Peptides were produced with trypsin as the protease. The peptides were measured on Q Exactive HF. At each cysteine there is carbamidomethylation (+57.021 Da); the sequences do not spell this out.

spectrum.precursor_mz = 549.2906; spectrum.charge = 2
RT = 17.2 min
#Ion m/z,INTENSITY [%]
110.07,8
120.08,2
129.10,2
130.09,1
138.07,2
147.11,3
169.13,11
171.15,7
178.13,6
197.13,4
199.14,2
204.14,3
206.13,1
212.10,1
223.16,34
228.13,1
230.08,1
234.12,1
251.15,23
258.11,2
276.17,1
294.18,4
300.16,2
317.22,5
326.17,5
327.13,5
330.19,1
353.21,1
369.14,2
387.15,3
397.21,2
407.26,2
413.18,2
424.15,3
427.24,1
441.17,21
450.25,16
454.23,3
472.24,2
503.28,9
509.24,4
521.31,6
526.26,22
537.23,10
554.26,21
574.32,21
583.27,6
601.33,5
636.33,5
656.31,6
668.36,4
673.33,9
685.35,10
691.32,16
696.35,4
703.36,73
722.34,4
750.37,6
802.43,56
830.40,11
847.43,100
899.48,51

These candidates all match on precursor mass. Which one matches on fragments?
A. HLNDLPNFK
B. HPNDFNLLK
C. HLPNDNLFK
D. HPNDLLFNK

C - HLPNDNLFK. For the b and y ions, the match counts are 4 for A, 1 for B, 9 for C and 2 for D.

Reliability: 99%
Peaks accounted for: 147.11 [y1], 294.18 [y2], 407.26 [y3], 521.31 [y4], 636.33 [y5], 750.37 [y6], 847.43 [y7], 251.15 [b2], 691.32 [b6], 129.10 [y1-H2O], 130.09 [y1-NH3], 276.17 [y2-H2O], 830.40 [y7-NH3], 472.24 [y8-NH3^2+], 330.19 [b3-H2O], 223.16 [a2], 327.13 [internal-PND], 441.17 [internal-PNDN], 554.26 [internal-PNDNL], 110.07 [immonium H], 120.08 [immonium F]